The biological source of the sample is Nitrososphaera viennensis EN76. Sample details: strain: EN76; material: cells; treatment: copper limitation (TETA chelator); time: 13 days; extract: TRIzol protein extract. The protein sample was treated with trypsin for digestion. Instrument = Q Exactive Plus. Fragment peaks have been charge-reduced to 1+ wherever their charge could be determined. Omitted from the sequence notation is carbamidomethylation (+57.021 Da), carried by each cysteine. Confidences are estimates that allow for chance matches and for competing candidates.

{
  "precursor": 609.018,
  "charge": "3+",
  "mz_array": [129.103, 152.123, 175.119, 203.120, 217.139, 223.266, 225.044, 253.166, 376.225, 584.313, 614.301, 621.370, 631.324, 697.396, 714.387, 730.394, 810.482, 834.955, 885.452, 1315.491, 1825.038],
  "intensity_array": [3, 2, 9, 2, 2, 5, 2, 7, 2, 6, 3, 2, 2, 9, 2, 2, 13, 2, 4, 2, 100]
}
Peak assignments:
y1 175.119
b2-NH3 253.166
b5 584.313
y5-NH3 614.301
y11++ 621.370
y5 631.324
b6 697.396
y6 730.394
b7 810.482
y8-NH3 885.452
precursor 1825.038
Proposed sequence: LRQADIIITAVGNRER
Chance of being right: 90%
Modifications: none
Chemical formula: C77H137N27O24
Matched intensity: 87%
Bonds covered: 6 of 15
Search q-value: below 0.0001
Protein match: Bifunctional protein FolD (folD, A0A060HIF3)
Taxon: Nitrososphaera viennensis
Order not fixed by the main ion series: L1-D5, I8-A10, G12-E15